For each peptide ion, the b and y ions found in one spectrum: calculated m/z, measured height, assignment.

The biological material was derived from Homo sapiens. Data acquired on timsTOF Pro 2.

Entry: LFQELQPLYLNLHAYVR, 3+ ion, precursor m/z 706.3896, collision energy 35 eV
389.218,96 [b3]
437.251,38 [y3]
493.283,51 [y8²⁺]
508.288,11 [y4]
518.261,47 [b4]
574.814,63 [y9²⁺]
631.345,29 [b5]
631.356,100 [y10²⁺]
645.347,56 [y5]
679.883,79 [y11²⁺]
758.431,72 [y6]
800.454,33 [y13²⁺]
872.474,49 [y7]
929.005,51 [y15²⁺]
985.558,24 [y8]
1148.621,50 [y9]
1261.705,20 [y10]
1358.758,68 [y11]
1359.731,58 [b11]

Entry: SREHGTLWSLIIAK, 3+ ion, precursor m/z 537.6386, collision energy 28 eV
284.135,78 [b5²⁺]
331.234,47 [y3]
334.659,68 [b6²⁺]
444.318,100 [y4]
484.241,88 [b8²⁺]
510.242,49 [b4]
527.757,50 [b9²⁺]
557.402,47 [y5]
567.263,18 [b5]
584.299,49 [b10²⁺]
644.434,34 [y6]
732.902,61 [b13²⁺]
781.395,82 [b7]
830.513,42 [y7]
943.598,65 [y8]
1280.675,15 [b11]

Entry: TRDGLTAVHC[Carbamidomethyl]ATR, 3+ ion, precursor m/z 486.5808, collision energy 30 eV
322.650,20 [y5²⁺]
347.204,14 [y3]
358.190,45 [b7²⁺]
372.185,48 [y6²⁺]
430.204,38 [b4]
507.234,100 [y4]
543.289,23 [b5]
644.293,19 [y5]
644.336,49 [b6]
715.373,34 [b7]
743.362,22 [y6]
814.399,29 [y7]
814.442,30 [b8]

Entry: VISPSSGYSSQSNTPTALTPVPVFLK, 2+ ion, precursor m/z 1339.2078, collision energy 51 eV
407.265,45 [y3]
571.309,18 [b6]
603.386,20 [y5]
791.393,82 [b8]
799.508,23 [y7]
878.425,57 [b9]
900.555,66 [y8]
1013.639,100 [y9]
1180.548,75 [b12]
1294.591,66 [b13]

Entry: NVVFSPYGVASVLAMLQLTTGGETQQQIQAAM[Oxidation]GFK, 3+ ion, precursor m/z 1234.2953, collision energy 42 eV
313.187,30 [b3]
351.203,31 [y3]
460.255,8 [b4]
498.238,100 [y4]
547.287,20 [b5]
569.275,11 [y5]
569.290,54 [y10²⁺]
640.312,35 [y6]
683.843,39 [y12²⁺]
768.371,47 [y7]
906.433,35 [y17²⁺]
1009.514,26 [y9]
1034.531,19 [b10]
1404.752,9 [b14]
1609.764,8 [y15]
1694.849,28 [y32²⁺]

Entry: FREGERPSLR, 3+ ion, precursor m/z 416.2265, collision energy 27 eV
236.648,19 [y4²⁺]
288.203,19 [y2]
304.177,5 [b2]
314.698,19 [y5²⁺]
375.235,65 [y3]
388.196,19 [b6²⁺]
407.730,26 [y7²⁺]
433.219,31 [b3]
472.251,10 [y8²⁺]
472.288,100 [y4]
480.238,22 [b8²⁺]
490.241,27 [b4]
619.283,6 [b5]

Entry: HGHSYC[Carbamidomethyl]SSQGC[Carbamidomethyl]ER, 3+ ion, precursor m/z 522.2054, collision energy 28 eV
332.147,18 [b3]
371.640,43 [b6²⁺]
415.156,65 [b7²⁺]
419.179,58 [b4]
521.214,100 [y4]
582.242,70 [b5]
649.272,71 [y5]
736.304,62 [y6]
742.273,87 [b6]
823.336,95 [y7]
983.367,13 [y8]

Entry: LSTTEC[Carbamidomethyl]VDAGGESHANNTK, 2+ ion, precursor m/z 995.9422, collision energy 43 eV
362.203,52 [y3]
403.219,26 [b4]
476.246,97 [y4]
532.261,33 [b5]
547.283,100 [y5]
684.342,26 [y6]
692.292,70 [b6]
771.374,13 [y7]
906.387,27 [b8]
957.438,50 [y9]
1014.460,51 [y10]
1085.497,51 [y11]
1200.524,53 [y12]
1220.510,70 [b12]
1299.592,50 [y13]
1459.623,41 [y14]
1588.666,14 [y15]